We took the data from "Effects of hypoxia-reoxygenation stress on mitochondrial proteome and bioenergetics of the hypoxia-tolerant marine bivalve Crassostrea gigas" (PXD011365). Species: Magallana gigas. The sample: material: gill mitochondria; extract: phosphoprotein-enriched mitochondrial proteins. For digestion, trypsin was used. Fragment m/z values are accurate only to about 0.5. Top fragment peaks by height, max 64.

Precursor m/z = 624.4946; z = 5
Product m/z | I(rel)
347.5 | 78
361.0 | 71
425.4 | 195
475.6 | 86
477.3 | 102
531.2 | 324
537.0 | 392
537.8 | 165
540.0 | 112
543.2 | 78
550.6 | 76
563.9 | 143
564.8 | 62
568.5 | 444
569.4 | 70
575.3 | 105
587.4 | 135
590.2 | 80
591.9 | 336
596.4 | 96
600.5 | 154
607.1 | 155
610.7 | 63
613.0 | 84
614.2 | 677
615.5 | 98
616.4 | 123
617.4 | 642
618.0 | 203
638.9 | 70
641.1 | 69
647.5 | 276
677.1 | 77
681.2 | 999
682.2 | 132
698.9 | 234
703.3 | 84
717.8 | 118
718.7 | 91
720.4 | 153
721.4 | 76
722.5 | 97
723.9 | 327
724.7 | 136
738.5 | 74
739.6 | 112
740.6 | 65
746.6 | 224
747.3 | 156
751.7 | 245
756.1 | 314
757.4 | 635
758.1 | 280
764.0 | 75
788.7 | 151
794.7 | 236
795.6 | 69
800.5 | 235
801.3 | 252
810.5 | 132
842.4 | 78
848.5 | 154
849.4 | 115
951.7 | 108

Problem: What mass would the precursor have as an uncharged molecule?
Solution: In daltons, 3117.437, from (m/z − 1.00728) × 5.

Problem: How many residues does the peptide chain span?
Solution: Number of residues: 26.

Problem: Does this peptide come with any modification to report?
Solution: No, there is none to report.

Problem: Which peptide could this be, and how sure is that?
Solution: YKEEGLETQTSEDQKNVEESISHYFK
Estimated confidence: secure, 99%

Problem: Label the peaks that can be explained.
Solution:
  681.2 y(5)
  537.0 y(13)^3
  647.5 y(16)^3
  723.9 y(18)^3
  757.4 y(19)^3
  800.5 y(20)^3
  607.1 b(5)
  720.4 b(6)
  425.4 b(7)^2
  475.6 b(8)^2
  540.0 b(9)^2
  756.1 b(13)^2
  703.3 b(6)-NH3
  590.2 b(5)-NH3 or b(10)^2
  682.2 y(5) M+1
  721.4 b(6) M+1

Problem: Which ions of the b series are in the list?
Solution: b5, b6, b7, b8, b9 and b13.

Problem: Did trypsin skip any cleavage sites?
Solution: The peptide has 2, after K2 and K15.

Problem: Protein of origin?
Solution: Protein farnesyltransferase subunit beta (CGI_10005852, K1QG68), residues 19 to 44; it is shared, with other genes numbering 1.